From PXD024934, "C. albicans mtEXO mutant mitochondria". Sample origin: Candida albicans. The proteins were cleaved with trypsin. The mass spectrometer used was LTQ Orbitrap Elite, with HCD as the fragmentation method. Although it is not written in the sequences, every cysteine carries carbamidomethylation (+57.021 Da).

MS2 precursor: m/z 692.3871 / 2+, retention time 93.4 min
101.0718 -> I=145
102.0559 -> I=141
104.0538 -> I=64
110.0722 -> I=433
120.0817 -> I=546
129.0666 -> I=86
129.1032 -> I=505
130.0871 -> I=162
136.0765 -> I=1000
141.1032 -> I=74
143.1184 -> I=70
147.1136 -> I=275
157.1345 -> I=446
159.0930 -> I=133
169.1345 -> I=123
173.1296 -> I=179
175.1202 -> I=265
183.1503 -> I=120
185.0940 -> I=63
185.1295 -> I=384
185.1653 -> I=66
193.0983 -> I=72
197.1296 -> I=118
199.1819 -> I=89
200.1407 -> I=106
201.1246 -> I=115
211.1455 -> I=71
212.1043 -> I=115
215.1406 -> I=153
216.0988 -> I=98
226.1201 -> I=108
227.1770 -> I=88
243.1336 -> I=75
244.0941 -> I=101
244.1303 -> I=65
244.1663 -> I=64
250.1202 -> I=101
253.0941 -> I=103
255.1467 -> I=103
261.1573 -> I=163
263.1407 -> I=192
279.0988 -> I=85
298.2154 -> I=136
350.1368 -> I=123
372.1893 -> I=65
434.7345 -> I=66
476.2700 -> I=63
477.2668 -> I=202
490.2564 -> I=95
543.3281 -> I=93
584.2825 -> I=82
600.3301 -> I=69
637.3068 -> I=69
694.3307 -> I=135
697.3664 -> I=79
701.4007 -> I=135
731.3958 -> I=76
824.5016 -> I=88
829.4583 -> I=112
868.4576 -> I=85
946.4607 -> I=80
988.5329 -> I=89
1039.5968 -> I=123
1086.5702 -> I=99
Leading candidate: AIIAFHDLIENK
Match confidence: confident
Other possibilities: none in contention
Elemental formula: C64H102N16O18; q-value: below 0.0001; Protein match: 26S proteasome regulatory subunit RPN8 (RPN8, A0A1D8PNA8); Position in protein: 289-300; Residues the ladder does not order: A1-I2, A4-F5, D7-E10
Peaks accounted for: imm(E) at 102.0559, imm(H) at 110.0722, imm(F) at 120.0817, y1-H2O at 129.1032, y1-NH3 at 130.0871, y1 at 147.1136, a2 at 157.1345, b2 at 185.1295, y2-NH3 at 244.1303, y2 at 261.1573, b3 at 298.2154, y3-H2O at 372.1893, y7++ at 434.7345, y10++ at 600.3301, y6 at 731.3958, y7 at 868.4576, y9 at 1086.5702